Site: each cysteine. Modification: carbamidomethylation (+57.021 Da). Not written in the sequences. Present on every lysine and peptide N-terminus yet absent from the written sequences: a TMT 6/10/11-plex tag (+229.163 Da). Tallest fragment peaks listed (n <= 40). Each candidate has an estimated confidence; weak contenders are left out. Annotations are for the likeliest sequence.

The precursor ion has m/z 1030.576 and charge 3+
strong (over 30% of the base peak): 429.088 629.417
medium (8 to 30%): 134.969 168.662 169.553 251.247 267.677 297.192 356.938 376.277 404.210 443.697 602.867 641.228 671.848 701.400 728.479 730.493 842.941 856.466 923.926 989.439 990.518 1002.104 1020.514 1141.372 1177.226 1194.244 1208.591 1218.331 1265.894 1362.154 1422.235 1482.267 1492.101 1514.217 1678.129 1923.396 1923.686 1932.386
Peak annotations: [(376.277, "y1"), (629.417, "y4"), (701.400, "b4"), (728.479, "y5"), (1020.514, "b7"), (1208.591, "b9")]
Proposed peptide: QTLEGFDSTISALLGSTSPAGVVPGVK
Probability: 60%

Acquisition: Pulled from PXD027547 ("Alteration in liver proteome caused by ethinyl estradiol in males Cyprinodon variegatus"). The sample was obtained from Cyprinodon variegatus. Proteins were subjected to digestion with trypsin. The mass spectrometer was LTQ Orbitrap Elite.